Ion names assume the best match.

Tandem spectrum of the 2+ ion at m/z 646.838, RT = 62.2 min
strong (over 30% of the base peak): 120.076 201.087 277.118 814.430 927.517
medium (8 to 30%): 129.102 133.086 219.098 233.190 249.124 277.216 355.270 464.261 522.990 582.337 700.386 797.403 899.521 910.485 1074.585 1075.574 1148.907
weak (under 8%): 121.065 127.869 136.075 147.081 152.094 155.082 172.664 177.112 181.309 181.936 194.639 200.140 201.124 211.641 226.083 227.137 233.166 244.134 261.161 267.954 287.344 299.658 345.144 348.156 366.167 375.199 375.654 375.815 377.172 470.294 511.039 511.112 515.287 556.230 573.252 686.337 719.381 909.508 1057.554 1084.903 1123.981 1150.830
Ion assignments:
219.10 y2
366.17 y3
355.27 b3
470.29 b4
700.39 b6
814.43 b7
927.52 b8
464.26 b8^2+
1074.59 b9
201.09 y2-H2O
348.16 y3-H2O
797.40 b7-NH3
909.51 b8-H2O
910.49 b8-NH3
1057.55 b9-NH3
899.52 a8
233.17 internal LF-CO
249.12 internal FE-CO
261.16 internal LF
277.12 internal FE
Putative peptide: KILDTENLFEA (99%)
Mods: none | Elemental formula: C58H93N13O20 | Explained intensity: 58% | Bond coverage: 6 of 10 | Protein match: Nesprin-1 (SYNE1, Q8NF91) | Observed mass: 1291.661 Da

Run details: Sample organism: Homo sapiens. Conditions of this sample: strain: SU-DIPG35; material: cultured cells; health: diffuse intrinsic pontine glioma; medium: tumor stem medium; extract: HLA-A2 peptide pull-down (BB7.2); method: Q Exactive Plus, nanoLC-MS/MS DDA. No protease step here; the peptides were measured undigested.